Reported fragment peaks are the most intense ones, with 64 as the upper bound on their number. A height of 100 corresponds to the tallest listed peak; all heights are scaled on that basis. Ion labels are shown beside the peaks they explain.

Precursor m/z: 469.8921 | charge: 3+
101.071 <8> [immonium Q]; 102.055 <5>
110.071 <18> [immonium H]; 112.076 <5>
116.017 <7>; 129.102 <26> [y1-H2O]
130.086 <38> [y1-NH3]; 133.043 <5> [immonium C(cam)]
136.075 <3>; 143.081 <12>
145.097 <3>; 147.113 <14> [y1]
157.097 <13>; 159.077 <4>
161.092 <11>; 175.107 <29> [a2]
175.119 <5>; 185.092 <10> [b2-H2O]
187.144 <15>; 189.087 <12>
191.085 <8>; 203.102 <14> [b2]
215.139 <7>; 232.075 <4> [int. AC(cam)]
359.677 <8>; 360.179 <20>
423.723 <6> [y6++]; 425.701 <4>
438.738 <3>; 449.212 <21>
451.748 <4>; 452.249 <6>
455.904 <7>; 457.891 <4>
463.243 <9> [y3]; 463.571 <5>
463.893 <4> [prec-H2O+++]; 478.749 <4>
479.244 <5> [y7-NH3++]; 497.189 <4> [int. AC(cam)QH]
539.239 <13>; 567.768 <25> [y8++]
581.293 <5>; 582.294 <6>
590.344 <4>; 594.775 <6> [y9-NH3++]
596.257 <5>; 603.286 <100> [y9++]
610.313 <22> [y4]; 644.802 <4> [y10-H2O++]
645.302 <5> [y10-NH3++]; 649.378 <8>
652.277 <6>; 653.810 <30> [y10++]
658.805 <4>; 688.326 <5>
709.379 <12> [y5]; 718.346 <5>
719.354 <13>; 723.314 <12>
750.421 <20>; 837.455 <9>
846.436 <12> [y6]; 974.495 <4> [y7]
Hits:
#1 TTAC(cam)QHVFC(cam)RK - near certain, 99%
Error: -0.2 ppm | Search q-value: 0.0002 | From protein: E3 ubiquitin-protein ligase RNF138 (RNF138, Q8WVD3) | Residues: 31-41 | Organism: Homo sapiens

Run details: Species of origin: Homo sapiens. Recorded for this sample: strain: HEK-293T; material: cells. Protease used: trypsin. Recorded with HCD fragmentation (instrument: Q Exactive).